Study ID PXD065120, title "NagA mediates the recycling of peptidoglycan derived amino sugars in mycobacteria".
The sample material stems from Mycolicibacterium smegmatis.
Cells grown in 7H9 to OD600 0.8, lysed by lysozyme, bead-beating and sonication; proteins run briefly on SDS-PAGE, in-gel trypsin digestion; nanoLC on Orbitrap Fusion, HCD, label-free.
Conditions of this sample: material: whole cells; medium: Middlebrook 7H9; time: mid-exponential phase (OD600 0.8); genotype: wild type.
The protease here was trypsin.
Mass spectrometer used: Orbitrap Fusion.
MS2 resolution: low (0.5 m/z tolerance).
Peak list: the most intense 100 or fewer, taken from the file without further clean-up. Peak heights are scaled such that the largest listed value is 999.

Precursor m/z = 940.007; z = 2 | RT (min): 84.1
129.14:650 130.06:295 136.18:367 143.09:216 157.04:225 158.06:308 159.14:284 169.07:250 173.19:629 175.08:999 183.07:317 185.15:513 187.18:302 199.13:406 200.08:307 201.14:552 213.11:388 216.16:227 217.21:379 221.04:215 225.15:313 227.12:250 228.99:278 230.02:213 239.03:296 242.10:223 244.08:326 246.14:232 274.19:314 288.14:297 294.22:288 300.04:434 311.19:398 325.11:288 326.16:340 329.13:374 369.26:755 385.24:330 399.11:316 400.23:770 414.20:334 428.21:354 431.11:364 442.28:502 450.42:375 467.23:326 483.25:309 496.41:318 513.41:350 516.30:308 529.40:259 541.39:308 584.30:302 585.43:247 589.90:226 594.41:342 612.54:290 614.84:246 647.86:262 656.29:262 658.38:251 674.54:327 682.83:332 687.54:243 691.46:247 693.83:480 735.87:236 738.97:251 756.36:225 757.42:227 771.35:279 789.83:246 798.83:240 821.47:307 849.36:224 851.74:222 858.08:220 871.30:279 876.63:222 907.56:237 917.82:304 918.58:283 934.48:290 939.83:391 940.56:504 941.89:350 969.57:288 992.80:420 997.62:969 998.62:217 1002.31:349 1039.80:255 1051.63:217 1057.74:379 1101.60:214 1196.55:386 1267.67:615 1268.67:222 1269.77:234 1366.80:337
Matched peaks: 175.08 (y1); 369.26 (y3); 771.35 (y7); 997.62 (y9); 1196.55 (y11); 1267.67 (y12); 1366.80 (y13); 143.09 (b2); 442.28 (b5); 513.41 (b6); 157.04 (y1-H2O); 998.62 (y9 13C); 1268.67 (y12 13C)
Sequences that fit:
#1 AALDAAVAAQPEFAALPPR | near certain
Share of listed intensity explained: 18%
Measured neutral mass: 1877.999 Da
Order not fixed by the main ion series: L3-A5, A9-Q10, P11-E12, F13-L16